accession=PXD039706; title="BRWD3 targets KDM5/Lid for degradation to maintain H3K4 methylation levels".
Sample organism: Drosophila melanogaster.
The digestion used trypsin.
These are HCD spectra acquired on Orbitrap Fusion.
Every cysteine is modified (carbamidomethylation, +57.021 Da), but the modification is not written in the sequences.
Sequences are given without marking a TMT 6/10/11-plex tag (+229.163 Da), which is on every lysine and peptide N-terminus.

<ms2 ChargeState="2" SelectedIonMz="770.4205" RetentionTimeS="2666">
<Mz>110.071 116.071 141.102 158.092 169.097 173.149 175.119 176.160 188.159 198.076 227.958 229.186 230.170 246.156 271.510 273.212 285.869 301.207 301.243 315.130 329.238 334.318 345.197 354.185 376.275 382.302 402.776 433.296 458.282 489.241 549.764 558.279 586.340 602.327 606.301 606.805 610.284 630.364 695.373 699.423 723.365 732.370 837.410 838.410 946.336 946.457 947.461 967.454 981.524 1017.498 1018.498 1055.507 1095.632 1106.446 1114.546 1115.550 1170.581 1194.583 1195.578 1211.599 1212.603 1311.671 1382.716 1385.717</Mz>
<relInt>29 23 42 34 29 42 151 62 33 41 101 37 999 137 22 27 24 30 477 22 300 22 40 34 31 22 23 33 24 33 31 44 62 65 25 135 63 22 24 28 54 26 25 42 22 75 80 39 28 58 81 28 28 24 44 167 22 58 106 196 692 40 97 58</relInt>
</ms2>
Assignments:
| m/z | ion |
|---|---|
| 230.17 | whole tag |
| 301.24 | a1 |
| 329.24 | b1 |
| 1211.60 | y11 |
| 175.12 | y1 |
| 246.16 | y2 |
| 947.46 | y8 13C |
| 946.46 | y8 |
| 602.33 | y5 |
| 610.28 | internal PPASQE |
| 1017.50 | y9 |
| 1194.58 | y11-17 |
| 1114.55 | y10 |
| 158.09 | y1-17 |
| 489.24 | y4 |
| 606.30 | y11(2+) |
| 315.13 | internal NEA |
Peptide: VPPASQEINEAR (prob. 0.99)
PTMs: only the fixed ones | Theoretical neutral mass: 1538.8256 Da | Precursor mass error: +0.6 ppm | Backbone bonds with an ion: 8 of 11 | Protein match: Acinus, isoform A (Acn, Q9VJ12) | Location: 54-65 | Protein's organism: Drosophila melanogaster | Measured neutral mass: 1538.826 Da | Order not fixed by the main ion series: S5-E7, N9-E10